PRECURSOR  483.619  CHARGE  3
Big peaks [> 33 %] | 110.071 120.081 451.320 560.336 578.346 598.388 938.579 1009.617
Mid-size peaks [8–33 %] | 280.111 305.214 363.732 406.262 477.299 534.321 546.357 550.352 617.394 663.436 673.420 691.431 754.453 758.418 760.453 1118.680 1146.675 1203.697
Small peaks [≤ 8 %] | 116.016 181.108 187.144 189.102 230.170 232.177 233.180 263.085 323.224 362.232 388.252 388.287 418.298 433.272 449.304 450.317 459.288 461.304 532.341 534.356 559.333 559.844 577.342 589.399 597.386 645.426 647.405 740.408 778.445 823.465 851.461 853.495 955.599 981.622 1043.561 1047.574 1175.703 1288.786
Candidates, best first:
  [TMTpro]-TATLC[Carbamidomethyl]FK[TMTpro] - 99%
Modifications: a TMTpro tag on the N-terminus, carbamidomethylation on C5 and a TMTpro tag on K7 | Elemental formula: C53[13C]14H111N11[15N]4O17S | Theoretical neutral mass: 1447.8354 Da | Bond coverage: 6 of 6 | Protein match: A-kinase anchor protein 5 (Akap5, P24587) | Position in protein: 32-38 | Species: Rattus norvegicus | Precursor neutral mass: 1447.835 Da | Residues whose order the peaks leave open: none
Peak assignments: 451.320 y1; 598.388 y2; 758.418 y3; 406.262 b1; 477.299 b2; 578.346 b3; 691.431 b4; 851.461 b5; 740.408 y3-H2O; 853.495 y4-H2O; 459.288 b2-H2O; 560.336 b3-H2O; 673.420 b4-H2O; 449.304 a2; 550.352 a3; 663.436 a4; 823.465 a5; 120.081 imm. F; 305.214 cleaved tag

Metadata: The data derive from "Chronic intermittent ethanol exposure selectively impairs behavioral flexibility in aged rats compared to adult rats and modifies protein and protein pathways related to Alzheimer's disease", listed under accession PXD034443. This sample is of Rattus norvegicus origin. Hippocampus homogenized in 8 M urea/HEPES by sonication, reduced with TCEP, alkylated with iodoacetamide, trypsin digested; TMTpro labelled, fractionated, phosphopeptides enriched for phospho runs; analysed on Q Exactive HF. Recorded for this sample: material: hippocampus; time: aged (70 weeks old at start); tmt mix: ethanol gavage and water gavage rats; fraction: 16. Digestion of the proteins employed trypsin. Measured on Q Exactive HF.